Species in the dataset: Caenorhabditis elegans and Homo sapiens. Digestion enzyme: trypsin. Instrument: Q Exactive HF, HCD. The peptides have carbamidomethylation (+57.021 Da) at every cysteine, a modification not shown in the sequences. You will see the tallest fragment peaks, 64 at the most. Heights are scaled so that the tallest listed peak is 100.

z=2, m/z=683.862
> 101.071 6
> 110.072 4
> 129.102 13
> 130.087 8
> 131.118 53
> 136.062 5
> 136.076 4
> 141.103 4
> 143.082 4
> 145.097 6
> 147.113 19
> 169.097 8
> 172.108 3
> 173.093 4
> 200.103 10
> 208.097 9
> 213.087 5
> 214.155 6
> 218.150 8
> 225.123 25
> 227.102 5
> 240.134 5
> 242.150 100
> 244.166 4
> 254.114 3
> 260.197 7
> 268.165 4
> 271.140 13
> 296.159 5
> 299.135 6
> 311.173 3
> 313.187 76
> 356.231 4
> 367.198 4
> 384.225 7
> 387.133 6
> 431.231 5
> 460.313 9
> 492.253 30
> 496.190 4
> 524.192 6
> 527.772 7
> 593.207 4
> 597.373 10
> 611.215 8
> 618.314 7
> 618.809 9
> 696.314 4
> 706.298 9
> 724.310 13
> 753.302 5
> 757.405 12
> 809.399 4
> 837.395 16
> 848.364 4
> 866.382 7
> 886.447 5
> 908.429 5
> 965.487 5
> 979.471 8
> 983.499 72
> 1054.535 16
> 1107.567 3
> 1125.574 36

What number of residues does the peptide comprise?
Residue count: 12.

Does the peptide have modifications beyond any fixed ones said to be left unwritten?
Negative.

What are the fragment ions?
147.113: y1, 260.197: y2, 460.313: y4, 597.373: y5, 757.405: y6, 886.447: y7, 983.499: y8, 492.253: y8^2, 1054.535: y9, 527.772: y9^2, 1125.574: y10, 242.150: b2, 313.187: b3, 384.225: b4, 129.102: y1-H2O, 130.087: y1-NH3, 965.487: y8-H2O, 1107.567: y10-H2O, 618.314: y11-H2O^2, 618.809: y11-NH3^2, 225.123: b2-NH3, 296.159: b3-NH3, 367.198: b4-NH3, 214.155: a2, 356.231: a4, 141.103: int(AP-CO), 143.082: int(AA), 169.097: int(AP), 172.108: int(QA-CO), 200.103: int(QA), 227.102: int(PE), 240.134: int(AAP), 271.140: int(QAA), 387.133: int(PEC), 524.192: int(PECH), 724.310: int(PECHSL), 101.071: immonium Q, 110.072: immonium H

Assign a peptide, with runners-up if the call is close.
1. LQAAPECHSLLK (confidence 0.99)

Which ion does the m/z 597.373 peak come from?
The signal at m/z 597.373 corresponds to y5, namely the last 5 residues (HSLLK), charge 1+.

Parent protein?
Probable arginine kinase F46H5.3 (F46H5.3, Q10454, Caenorhabditis elegans), residues 55 to 66.

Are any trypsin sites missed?
No, none.

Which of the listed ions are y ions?
y1, y2, y4, y5, y6, y7, y8, y9 and y10.